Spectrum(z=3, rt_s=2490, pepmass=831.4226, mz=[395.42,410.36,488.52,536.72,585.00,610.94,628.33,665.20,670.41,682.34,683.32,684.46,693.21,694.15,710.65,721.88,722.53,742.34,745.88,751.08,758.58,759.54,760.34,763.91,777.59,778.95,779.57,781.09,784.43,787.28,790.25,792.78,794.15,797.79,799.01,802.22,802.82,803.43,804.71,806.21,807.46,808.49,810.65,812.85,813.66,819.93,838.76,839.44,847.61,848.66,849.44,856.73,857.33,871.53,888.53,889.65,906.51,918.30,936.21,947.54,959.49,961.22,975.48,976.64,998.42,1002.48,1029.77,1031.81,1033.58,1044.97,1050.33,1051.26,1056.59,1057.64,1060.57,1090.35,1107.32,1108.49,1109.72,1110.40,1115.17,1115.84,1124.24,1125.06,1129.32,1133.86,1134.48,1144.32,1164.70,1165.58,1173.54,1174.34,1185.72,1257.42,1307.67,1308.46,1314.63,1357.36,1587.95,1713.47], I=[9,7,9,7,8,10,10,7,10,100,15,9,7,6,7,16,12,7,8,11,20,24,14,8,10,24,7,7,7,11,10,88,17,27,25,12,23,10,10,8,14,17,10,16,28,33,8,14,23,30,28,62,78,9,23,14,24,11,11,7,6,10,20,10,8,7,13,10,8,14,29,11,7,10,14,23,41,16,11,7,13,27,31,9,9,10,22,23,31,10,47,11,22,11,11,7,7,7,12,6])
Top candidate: KPPPTGNPVSPLSLGNSS(+79.97)PPNQVK, 0.95
Modified residues: phosphorylation on S18; Formula: C106H175N30O37P; Theoretical neutral mass: 2491.2472 Da; Precursor mass error: -0.5 ppm; Matched intensity: 43%; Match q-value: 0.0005; Protein's organism: Mus musculus; Measured neutral mass: 2491.246 Da
Fragment matches:
395.42	b(8)(2+)
488.52	b(10)(2+) or y(4)
536.72	b(11)(2+)
610.94	y(11)(2+)
665.20	y(6)-NH3
682.34	y(6)
683.32	y(6) iso1
693.21	b(14)(2+)
721.88	b(15)(2+)
759.54	y(14)(2+)
778.95	b(16)(2+)
802.82	y(15)(2+)
857.33	b(18)-H3PO4(2+)
888.53	b(9)
889.65	b(9) iso1
918.30	y(8)-H2O
936.21	y(8)
947.54	a(10)
975.48	b(10)
976.64	b(10) iso1
1050.33	y(9)
1051.26	y(9) iso1
1090.35	y(10)-NH3
1107.32	y(10)
1108.49	y(10) iso1
1115.17	b(22)-H2O(2+)
1124.24	b(22)(2+)
1134.48	y(22)(2+)
1164.70	b(23)-H2O(2+)
1173.54	b(23)(2+)
1185.72	b(12)
1307.67	y(12)

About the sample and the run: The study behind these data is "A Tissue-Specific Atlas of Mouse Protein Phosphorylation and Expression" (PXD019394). The sample analysed here came from Mus musculus. The sample: run type: fraction series; material: testis; extract: phosphopeptides, SCX-IMAC enrichment; fraction: 10. Digested with trypsin. These are CID spectra acquired on LTQ Orbitrap. Low-resolution MS/MS; allow 0.5 m/z on fragment masses.